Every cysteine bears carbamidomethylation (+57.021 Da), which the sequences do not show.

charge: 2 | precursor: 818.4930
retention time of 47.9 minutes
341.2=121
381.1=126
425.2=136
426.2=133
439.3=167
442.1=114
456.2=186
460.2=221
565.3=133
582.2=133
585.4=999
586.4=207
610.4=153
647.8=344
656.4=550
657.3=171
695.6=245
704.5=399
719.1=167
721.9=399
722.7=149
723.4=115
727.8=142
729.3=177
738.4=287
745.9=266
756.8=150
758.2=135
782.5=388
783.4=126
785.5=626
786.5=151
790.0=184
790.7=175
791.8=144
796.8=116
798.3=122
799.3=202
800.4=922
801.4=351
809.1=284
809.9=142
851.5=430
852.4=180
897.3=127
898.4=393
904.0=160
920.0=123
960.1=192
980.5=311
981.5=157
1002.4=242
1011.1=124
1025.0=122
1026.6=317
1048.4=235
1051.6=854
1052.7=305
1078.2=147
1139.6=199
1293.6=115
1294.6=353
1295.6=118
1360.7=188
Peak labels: y5 = 585.4, y6 = 656.4, y7 = 785.5, y8 = 898.4, y9 = 1026.6, y10 = 1139.6, b6 = 610.4, b7 = 738.4, b8 = 851.5, b9 = 980.5, b10 = 1051.6, b13 = 1360.7, y5 iso1 = 586.4, y6 iso1 = 657.3, y7 iso1 = 786.5, b8 iso1 = 852.4, b9 iso1 = 981.5, b10 iso1 = 1052.7
First choice: ALAQLLQLEAPLVTR
Confidence: 0.99
Calculated mass: 1634.9719 Da | Intensity explained: 41% | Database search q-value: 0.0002 | Protein: Complement component C1q receptor (CD93, F6TH29) | Protein positions: 74-88 | Order not fixed by the main ion series: A1-L5, P11-V13, T14-R15

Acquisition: Source species: Equus caballus. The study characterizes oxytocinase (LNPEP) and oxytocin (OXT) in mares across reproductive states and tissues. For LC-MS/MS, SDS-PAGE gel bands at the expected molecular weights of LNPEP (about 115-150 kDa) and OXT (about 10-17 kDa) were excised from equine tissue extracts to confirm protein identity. Enzymatic digestion was performed using trypsin. Instrument for these spectra: Orbitrap Fusion. The fragment scans are low resolution (about ±0.5 m/z).